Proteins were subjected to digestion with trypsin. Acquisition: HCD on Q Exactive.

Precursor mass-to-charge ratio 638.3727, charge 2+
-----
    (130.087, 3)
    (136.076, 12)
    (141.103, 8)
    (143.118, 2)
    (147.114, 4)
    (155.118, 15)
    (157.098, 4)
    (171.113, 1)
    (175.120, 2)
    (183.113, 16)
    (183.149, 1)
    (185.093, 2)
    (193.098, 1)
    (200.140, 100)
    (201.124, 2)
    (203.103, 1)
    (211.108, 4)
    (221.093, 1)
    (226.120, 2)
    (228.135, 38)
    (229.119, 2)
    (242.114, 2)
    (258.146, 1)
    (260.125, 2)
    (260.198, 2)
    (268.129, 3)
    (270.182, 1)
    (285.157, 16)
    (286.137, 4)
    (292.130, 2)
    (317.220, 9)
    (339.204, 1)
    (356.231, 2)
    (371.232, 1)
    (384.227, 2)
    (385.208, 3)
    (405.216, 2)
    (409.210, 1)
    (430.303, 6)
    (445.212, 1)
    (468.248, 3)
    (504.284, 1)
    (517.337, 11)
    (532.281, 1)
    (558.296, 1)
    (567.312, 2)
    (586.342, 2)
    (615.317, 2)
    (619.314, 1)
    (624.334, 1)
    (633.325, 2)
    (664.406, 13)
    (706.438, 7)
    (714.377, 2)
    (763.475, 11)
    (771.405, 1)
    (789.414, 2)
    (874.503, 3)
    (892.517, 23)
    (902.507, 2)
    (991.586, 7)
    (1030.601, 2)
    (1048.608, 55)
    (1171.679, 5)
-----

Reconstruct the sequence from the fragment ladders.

Precursor m/z = 638.3727, charge = 2+, neutral mass = 1274.731 Da.

y fragments, read from the C-terminus, starting with one water and one proton (19.018):
y1 147.114: +128.096 = K
y2 260.198: +113.084 = L/I
y3 317.220: +57.022 = G
y4 430.303: +113.083 = L/I
y5 517.337: +87.034 = S
y6 664.406: +147.069 = F
y7 763.475: +99.069 = V
y8 892.517: +129.042 = E
y9 991.586: +99.069 = V
y10 1048.608: +57.022 = G
Remaining mass between the last y ion and MH+: 227.13 = a mass that would fit A + R, or L/I + N, or Q + V

b ladder, read from the N-terminal end, beginning with a proton (1.007):
b2 228.135: +227.128 = a mass that would fit A + R, or L/I + N, or Q + V
b3 285.157: +57.022 = G
b4 384.227: +99.070 = V

That gives <gap 227.128>GVEVFSLGLK; these steps do not settle the rest. L = Leu or Ile.

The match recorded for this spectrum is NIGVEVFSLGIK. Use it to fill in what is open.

227.128 = NI (calculated 227.127)
Total: 1274.723 Da calculated, 1274.731 Da from the precursor.

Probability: 99%
Interpreted peaks:
| m/z | ion |
|---|---|
| 130.09 | y1-17 |
| 143.12 | IG-28 internal |
| 147.11 | y1 |
| 157.10 | GV internal |
| 171.11 | IG internal |
| 183.11 | SL-18 internal |
| 200.14 | a2 |
| 201.12 | SL internal |
| 211.11 | b2-17 |
| 228.14 | b2 |
| 229.12 | VE internal |
| 258.15 | SLG internal |
| 260.20 | y2 |
| 268.13 | b3-17 |
| 270.18 | IGV internal |
| 285.16 | b3 |
| 317.22 | y3 |
| 356.23 | a4 |
| 371.23 | SLGI internal |
| 384.23 | b4 |
| 385.21 | GVEV internal |
| 405.22 | FSLG internal |
| 430.30 | y4 |
| 517.34 | y5 |
| 664.41 | y6 |
| 763.48 | y7 |
| 874.50 | y8-18 |
| 892.52 | y8 |
| 991.59 | y9 |
| 1030.60 | y10-18 |
| 1048.61 | y10 |